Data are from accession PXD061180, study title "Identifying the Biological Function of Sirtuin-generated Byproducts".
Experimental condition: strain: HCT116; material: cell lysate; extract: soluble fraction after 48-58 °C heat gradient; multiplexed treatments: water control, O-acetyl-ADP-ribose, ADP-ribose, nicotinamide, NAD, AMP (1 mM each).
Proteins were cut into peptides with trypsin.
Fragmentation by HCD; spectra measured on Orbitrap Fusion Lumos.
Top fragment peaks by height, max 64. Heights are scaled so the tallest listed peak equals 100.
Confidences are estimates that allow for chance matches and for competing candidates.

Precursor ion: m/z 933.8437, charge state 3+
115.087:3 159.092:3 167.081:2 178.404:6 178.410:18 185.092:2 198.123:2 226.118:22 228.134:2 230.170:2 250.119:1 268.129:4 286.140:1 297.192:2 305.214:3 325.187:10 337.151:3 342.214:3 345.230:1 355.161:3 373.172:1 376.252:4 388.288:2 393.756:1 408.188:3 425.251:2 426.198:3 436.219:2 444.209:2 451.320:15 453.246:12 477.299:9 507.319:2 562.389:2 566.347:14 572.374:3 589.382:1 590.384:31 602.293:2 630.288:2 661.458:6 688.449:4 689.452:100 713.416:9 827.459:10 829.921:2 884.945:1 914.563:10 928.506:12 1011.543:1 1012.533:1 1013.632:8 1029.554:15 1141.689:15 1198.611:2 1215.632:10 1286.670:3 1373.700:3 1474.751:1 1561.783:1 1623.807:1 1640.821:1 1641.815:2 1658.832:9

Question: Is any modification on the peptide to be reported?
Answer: Modified: yes (a TMTpro tag on the N-terminus and a TMTpro tag on K20).

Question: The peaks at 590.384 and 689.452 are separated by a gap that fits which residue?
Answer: Taking the difference yields 99.068, in agreement with valine (V), residue mass 99.068.

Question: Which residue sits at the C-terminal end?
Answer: Lysine (K)

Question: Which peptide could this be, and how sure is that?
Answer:
1. [TMTpro]-ATLVPQVQPSTSAWTTNFDK[TMTpro] [0.99]

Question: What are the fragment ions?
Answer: 689.45 is b4 | 590.38 is b3 | 226.12 is int PQ | 1029.55 is y6 | 451.32 is y1 | 1141.69 is b8 | 566.35 is y2 | 928.51 is y5 | 453.25 is int PQVQ | 914.56 is b6 | 325.19 is int VPQ | 827.46 is y4 | 1215.63 is y7 | 713.42 is y3 | 1658.83 is y12 | 477.30 is b2 | 1013.63 is b7 | 661.46 is a4 | 376.25 is b1 | 268.13 is int PST-H2O | 159.09 is W immonium | 1286.67 is y8 | 1373.70 is y9 | 305.21 is cleaved tag | 572.37 is b3-H2O | 562.39 is a3 | 630.29 is int PSTSAW | 198.12 is int PQ-CO | 228.13 is int QV | 444.21 is int PSTSA | 185.09 is int PS | 1641.82 is y12-NH3 | 829.92 is y12²⁺ | 1198.61 is y7-NH3 | 167.08 is int PS-H2O | 1012.53 is y6-NH3 | 1474.75 is y10 | 1011.54 is y6-H2O | 1640.82 is y12-H2O | 1561.78 is y11 | 373.17 is int PSTS | 286.14 is int PST | 884.95 is y13-H2O²⁺

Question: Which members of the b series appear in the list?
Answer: b1, b2, b3, b4, b6, b7 and b8.

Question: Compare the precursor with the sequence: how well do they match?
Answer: The calculated m/z is 933.8439, so the error is -0.3 ppm.

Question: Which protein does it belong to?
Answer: Zinc finger protein 830 (ZNF830, Q96NB3), residues 118 to 137.